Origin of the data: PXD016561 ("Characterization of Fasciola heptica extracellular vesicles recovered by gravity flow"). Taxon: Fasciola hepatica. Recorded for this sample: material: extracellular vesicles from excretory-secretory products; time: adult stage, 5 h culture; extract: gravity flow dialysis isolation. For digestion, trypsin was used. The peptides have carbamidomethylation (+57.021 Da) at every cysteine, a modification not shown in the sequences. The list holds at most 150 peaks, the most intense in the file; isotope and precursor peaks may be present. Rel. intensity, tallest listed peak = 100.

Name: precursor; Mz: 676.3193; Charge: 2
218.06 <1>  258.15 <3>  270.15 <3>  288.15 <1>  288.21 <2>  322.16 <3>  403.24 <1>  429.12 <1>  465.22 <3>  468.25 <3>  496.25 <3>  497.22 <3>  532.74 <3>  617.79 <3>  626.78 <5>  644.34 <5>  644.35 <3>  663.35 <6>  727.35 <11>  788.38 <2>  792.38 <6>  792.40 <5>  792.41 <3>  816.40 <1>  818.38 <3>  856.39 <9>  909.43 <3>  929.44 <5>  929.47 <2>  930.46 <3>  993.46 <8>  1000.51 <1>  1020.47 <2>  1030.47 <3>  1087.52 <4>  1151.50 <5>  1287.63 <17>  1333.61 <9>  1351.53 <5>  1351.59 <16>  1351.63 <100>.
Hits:
1. VTSAHEYLEM[+15.9949]R (prob. 99%)
Calculated monoisotopic mass: 1350.6238 Da
Protein: Sodium-coupled monocarboxylate transporter 2 (D915_008042, A0A4E0R0D1)
Position in protein: 142-152
Protein's organism: Fasciola hepatica
Order taken from the database: Y7-E9, M10-R11
Fragment annotation: y2 (322.16), y5 (727.35), y6 (856.39), y7 (993.46), y7^2+ (497.22), y8^2+ (532.74), y9 (1151.50), y10^2+ (626.78), b3 (288.15), b5 (496.25), b9 (1030.47), y2-CH4SO (258.15), y10-H2O^2+ (617.79), b3-H2O (270.15), parent (1351.63)